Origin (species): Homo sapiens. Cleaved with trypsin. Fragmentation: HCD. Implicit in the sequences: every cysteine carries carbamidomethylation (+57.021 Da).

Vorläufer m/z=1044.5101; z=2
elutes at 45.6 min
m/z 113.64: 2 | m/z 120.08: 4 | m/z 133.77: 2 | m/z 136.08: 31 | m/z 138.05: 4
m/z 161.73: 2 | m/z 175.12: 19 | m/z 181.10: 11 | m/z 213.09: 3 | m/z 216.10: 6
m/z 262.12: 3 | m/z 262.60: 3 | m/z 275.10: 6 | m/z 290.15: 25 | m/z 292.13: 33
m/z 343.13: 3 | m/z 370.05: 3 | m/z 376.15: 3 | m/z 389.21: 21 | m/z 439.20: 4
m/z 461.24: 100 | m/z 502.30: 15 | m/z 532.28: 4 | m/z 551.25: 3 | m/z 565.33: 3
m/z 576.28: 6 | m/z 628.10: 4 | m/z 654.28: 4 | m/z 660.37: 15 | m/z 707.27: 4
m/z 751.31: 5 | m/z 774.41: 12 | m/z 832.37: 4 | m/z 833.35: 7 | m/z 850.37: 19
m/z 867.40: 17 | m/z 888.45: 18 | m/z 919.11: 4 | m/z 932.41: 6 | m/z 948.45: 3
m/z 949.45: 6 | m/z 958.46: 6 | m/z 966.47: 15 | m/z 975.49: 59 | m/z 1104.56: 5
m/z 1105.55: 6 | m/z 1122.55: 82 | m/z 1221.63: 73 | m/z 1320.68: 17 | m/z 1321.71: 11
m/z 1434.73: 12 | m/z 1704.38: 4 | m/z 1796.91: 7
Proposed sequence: YQFNTNVVFSNNGTLVDR
ID confidence: secure, 99%
Formula: C92H138N26O30; Monoisotopic mass: 2087.0072 Da; Mass error: -0.8 ppm; Share of listed intensity explained: 71%; Bond coverage: 14 of 17; Protein: Biotinidase (BTD, P43251); Protein positions: 192-209; Observed mass: 2087.006 Da; Residues whose order the peaks leave open: Y1-Q2, N4-T5, G13-T14
Marked peaks: Imm-F (120.08), Imm-Y (136.08), y1 (175.12), internal NT (216.10), internal FN (262.12), b2-NH3 (275.10), y2 (290.15), b2 (292.13), y3 (389.21), b3 (439.20), y4 (502.30), y6 (660.37), b6-NH3 (751.31), y7 (774.41), b7-NH3 (850.37), b7 (867.40), y8 (888.45), b8-NH3 (949.45), y9-NH3 (958.46), b8 (966.47), y9 (975.49), y10 (1122.55), y11 (1221.63), y12 (1320.68), y13 (1434.73), y16 (1796.91)